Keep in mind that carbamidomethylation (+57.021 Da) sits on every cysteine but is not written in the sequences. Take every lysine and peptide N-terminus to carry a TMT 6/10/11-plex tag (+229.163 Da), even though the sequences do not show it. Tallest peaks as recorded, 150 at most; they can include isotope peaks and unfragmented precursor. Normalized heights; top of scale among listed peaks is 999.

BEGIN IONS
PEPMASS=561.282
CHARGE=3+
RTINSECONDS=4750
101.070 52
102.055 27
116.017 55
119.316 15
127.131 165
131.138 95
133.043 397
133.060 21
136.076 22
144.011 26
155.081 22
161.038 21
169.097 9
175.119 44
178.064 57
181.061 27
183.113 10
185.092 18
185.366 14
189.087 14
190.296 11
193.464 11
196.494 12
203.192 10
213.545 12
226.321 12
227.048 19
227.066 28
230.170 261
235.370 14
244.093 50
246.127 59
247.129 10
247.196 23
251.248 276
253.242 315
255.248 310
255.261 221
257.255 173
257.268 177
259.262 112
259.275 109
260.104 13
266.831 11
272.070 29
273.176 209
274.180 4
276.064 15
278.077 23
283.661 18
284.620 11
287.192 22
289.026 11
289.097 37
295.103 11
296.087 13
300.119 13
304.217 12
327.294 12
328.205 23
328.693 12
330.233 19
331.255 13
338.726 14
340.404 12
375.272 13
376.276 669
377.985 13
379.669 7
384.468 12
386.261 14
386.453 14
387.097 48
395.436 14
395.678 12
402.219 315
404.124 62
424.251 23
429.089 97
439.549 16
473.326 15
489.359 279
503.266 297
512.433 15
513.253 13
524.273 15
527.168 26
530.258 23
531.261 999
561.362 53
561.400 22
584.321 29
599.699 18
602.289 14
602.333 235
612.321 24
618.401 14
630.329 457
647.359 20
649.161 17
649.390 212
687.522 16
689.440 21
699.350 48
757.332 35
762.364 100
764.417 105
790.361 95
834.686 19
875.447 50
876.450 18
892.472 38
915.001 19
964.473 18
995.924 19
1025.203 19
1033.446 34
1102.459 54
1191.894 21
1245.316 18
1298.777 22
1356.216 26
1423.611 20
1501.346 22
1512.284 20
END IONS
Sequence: GDEVCQDCIK
How sure: 0.99
Calculated mass: 1680.8217 Da | Bond coverage: 9 of 9 | Protein: Prosaposin (A0A3Q2CDA2) | Organism: Cyprinodon variegatus | Neutral mass: 1680.824 Da | Peptide ends: one end was not made by the enzyme
Ions assigned: 101.07 = immonium Q; 102.06 = immonium E; 127.13 = reporter; 131.14 = reporter; 133.04 = immonium C(cam); 230.17 = tag ion; 244.09 = QD internal; 260.10 = VC internal; 276.06 = DC internal; 287.19 = b1; 289.10 = CQ internal; 376.28 = y1; 402.22 = b2; 404.12 = CQD internal; 489.36 = y2; 503.27 = a3; 513.25 = b3-H2O; 531.26 = b3; 602.33 = a4; 612.32 = b4-H2O; 630.33 = b4; 649.39 = y3; 762.36 = a5; 764.42 = y4; 790.36 = b5; 875.45 = y5-NH3; 876.45 = y5-NH3 isotope; 892.47 = y5; 1033.45 = b7

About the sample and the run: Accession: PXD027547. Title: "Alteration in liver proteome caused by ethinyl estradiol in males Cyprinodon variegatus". Sample: Cyprinodon variegatus. Recorded for this sample: run type: fraction series; material: liver; sex: male; TMT mix: 5 ethinyl estradiol 100 ng/L pools and 5 solvent control (DMSO) pools; time: 7 days exposure. Digest: trypsin. Mass spectrometer used: LTQ Orbitrap Elite.